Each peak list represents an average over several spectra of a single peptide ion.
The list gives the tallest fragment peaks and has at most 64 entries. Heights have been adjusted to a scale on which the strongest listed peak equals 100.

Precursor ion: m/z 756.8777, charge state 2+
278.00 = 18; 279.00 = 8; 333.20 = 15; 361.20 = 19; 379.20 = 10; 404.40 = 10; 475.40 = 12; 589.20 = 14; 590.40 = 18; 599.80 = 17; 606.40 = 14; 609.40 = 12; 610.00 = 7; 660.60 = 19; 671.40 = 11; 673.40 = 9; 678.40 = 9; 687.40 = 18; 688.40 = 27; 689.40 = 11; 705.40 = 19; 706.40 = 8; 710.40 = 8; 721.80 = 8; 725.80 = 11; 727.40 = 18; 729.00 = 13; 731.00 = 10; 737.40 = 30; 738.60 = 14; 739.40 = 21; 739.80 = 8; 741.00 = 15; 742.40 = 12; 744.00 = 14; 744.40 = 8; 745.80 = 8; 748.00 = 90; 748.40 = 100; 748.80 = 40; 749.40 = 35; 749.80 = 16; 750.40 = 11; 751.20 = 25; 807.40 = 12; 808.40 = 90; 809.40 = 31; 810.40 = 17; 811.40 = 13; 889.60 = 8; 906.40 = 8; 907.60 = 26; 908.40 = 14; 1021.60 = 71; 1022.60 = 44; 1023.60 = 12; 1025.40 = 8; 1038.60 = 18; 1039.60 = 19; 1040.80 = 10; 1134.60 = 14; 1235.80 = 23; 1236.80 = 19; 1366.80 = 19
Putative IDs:
1) YNTINVAFDAAWK - secure
Modified residues: none
Elemental formula: C71H101N17O20
Theoretical neutral mass: 1511.7409 Da
Matched intensity: 54%
Source protein: Uricase (uox, Q6DG85)
Residues: 194-206
Species: Danio rerio
Peak assignments:
748.00 → precursor-H2O(2+)
808.40 → y7
1021.60 → y9
1022.60 → y9+i
809.40 → y7+i
737.40 → y6
688.40 → b6-NH3
907.60 → y8
1235.80 → y11
361.20 → b3-H2O
1366.80 → b12
1236.80 → y11+i
705.40 → b6
1038.60 → b9
687.40 → b6-H2O
590.40 → y5
333.20 → y2
606.40 → b5
738.60 → y6+i
1134.60 → y10
908.40 → y8+i
475.40 → y4
689.40 → b6-NH3+i
404.40 → y3
379.20 → b3
706.40 → b6+i
906.40 → b8-NH3
889.60 → y8-H2O

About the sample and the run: Taxonomy: Danio rerio. For these spectra the fragmentation method was CID. Low-resolution MS/MS; allow 0.5 m/z on fragment masses.